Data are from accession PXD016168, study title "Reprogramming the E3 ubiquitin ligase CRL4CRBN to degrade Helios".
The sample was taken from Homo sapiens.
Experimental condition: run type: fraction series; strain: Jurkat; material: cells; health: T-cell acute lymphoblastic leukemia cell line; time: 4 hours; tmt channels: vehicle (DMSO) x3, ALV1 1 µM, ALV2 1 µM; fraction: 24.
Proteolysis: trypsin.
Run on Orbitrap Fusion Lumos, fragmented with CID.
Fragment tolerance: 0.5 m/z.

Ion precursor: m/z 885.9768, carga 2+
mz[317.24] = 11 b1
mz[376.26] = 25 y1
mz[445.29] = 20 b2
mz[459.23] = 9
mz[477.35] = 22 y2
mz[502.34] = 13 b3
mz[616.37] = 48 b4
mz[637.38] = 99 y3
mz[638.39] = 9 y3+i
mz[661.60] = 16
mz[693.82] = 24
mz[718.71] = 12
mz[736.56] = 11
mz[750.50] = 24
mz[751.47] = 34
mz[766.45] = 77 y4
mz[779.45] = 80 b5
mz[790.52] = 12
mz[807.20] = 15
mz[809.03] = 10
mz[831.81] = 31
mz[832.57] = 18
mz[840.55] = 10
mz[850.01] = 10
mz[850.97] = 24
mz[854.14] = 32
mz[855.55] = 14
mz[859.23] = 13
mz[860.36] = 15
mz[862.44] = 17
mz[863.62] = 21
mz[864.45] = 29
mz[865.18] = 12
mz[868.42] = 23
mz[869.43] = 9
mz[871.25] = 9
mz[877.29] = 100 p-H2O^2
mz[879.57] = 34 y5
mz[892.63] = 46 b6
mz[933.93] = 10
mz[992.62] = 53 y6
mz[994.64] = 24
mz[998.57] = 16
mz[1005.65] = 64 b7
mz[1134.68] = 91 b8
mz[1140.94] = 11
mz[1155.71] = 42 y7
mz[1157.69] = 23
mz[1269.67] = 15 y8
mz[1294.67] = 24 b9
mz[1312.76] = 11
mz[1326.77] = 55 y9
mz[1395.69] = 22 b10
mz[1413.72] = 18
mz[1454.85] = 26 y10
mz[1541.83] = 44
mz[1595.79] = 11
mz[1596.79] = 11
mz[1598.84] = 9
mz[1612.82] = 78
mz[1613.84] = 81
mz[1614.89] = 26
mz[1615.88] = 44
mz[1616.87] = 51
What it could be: {"[TMT6plex]-SQGNYLLEC[Carbamidomethyl]TK[TMT6plex]": "99%"}
Mods: a TMT 6/10/11-plex tag on the N-terminus, carbamidomethylation on C9 and a TMT 6/10/11-plex tag on K11
Elemental formula: C71[13C]8H129N17[15N]2O24S
Monoisotopic mass: 1769.9388 Da
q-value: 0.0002
Protein match: Nesprin-2 (SYNE2, Q8WXH0)
Location: 2204-2214
Species: Homo sapiens
Stretches of unproven order: none